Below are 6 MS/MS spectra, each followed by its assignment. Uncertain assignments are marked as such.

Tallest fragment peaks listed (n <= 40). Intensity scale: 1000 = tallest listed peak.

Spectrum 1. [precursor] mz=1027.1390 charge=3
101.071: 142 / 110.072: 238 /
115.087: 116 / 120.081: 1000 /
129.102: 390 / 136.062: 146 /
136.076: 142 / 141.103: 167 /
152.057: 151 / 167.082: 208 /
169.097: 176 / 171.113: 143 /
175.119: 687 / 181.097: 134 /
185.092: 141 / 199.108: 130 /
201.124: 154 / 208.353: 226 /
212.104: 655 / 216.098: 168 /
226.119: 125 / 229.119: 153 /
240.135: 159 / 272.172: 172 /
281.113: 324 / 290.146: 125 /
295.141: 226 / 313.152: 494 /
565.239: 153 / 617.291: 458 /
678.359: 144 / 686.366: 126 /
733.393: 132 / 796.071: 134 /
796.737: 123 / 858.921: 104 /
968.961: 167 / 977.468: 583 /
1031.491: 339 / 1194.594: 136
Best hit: no confident match

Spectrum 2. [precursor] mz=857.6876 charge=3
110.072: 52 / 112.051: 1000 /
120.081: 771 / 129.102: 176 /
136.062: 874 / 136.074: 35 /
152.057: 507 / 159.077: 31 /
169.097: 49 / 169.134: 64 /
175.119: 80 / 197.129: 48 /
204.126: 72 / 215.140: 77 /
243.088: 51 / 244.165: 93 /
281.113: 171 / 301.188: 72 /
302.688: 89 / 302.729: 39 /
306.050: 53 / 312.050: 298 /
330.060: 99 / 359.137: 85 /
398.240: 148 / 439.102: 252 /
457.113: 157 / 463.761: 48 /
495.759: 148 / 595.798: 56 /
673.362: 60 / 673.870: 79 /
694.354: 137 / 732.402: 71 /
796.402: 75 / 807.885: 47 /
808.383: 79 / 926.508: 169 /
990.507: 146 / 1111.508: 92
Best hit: no reliable match

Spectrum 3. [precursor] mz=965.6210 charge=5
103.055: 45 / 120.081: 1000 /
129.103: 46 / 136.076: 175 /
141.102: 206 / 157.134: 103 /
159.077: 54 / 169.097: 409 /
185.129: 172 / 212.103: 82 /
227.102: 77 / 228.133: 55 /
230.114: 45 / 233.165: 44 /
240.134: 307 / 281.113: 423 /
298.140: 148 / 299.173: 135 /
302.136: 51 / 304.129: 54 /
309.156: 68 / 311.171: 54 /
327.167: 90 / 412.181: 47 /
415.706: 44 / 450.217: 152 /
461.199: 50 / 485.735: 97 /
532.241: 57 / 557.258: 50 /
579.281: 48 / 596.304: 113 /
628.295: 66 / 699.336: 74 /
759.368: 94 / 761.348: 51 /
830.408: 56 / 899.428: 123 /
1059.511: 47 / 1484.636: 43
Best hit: no peptide assigned

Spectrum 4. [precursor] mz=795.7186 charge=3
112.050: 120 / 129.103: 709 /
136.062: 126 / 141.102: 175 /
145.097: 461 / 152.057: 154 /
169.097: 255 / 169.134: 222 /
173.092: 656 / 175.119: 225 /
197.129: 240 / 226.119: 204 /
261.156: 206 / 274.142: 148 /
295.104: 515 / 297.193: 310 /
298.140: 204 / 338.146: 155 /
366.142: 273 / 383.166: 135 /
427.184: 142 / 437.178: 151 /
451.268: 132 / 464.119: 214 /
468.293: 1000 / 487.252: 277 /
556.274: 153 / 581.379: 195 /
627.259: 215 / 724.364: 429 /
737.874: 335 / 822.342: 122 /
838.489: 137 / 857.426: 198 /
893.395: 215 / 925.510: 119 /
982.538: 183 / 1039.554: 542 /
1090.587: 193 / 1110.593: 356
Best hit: unidentified

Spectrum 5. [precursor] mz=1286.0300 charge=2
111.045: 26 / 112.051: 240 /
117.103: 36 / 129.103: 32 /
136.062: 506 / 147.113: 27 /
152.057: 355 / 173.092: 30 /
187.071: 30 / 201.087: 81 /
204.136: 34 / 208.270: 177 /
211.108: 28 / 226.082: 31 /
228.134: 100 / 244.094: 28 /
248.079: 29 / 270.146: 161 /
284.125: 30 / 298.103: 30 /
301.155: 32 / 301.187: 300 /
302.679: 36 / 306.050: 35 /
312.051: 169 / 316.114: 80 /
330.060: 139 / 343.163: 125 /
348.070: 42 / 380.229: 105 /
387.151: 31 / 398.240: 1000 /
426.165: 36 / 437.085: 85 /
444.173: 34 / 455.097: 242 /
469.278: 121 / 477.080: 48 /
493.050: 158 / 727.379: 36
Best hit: unassigned

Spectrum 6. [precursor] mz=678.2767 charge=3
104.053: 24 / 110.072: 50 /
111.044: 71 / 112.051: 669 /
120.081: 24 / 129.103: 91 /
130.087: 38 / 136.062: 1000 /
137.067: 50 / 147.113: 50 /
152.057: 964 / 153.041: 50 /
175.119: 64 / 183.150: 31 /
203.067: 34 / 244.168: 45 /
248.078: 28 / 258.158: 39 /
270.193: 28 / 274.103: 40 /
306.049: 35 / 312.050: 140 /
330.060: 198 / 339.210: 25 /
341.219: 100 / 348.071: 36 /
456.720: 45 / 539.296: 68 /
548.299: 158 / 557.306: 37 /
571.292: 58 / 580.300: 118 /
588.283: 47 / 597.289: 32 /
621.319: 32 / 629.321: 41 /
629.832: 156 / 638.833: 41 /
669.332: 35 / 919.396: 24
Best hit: no confident match

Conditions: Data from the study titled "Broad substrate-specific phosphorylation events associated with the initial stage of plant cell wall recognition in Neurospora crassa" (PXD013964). The sample is from Neurospora crassa. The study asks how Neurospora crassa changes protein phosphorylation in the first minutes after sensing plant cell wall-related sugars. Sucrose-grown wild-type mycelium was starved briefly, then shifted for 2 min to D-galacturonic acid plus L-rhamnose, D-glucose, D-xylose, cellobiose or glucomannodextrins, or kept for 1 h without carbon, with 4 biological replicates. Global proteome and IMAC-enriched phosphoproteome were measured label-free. Enzymatic digestion was performed using trypsin. For these measurements the instrument was Q Exactive.